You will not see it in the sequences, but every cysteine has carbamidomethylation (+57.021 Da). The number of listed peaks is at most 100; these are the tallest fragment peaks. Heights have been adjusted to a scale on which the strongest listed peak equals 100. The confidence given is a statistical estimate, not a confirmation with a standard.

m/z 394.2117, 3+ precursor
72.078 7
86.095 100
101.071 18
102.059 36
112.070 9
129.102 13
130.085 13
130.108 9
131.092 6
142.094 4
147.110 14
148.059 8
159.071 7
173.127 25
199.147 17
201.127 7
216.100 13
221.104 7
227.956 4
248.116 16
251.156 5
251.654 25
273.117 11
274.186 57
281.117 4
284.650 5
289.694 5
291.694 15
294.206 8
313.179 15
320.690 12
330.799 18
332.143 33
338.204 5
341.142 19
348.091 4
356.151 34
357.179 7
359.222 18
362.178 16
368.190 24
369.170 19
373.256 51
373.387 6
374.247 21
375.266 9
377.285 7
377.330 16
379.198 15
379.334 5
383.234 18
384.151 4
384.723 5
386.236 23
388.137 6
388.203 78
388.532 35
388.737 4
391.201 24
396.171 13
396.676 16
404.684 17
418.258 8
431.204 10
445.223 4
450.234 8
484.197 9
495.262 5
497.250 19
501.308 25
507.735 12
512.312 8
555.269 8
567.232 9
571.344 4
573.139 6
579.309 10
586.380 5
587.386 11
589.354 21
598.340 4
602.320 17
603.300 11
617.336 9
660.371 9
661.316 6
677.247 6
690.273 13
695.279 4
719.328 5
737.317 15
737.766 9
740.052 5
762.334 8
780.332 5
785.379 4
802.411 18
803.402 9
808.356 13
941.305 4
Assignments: 274.186 y2 | 373.256 y3 | 501.308 y5 | 251.156 y5(2+) | 802.411 y8 | 737.317 b7 | 369.170 b7(2+) | 808.356 b8 | 404.684 b8(2+) | 598.340 y6-H2O | 785.379 y8-NH3 | 362.178 b3-NH3 | 332.143 b6-NH3(2+) | 396.171 b8-NH3(2+) | 388.203 prec-H2O(3+) | 388.532 prec-NH3(3+) | 72.078 Imm-V | 86.095 Imm-L/I | 101.071 Imm-Q
Peptide call: LQHEGDGAVVR
ID confidence: moderate

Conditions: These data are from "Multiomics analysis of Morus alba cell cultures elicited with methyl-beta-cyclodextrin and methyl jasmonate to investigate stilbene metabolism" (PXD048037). The specimen is from Morus alba. Enzyme used for proteolysis: trypsin. Mass spectrometer: 6550 iFunnel Q-TOF LC/MS. Fragmentation method: CID.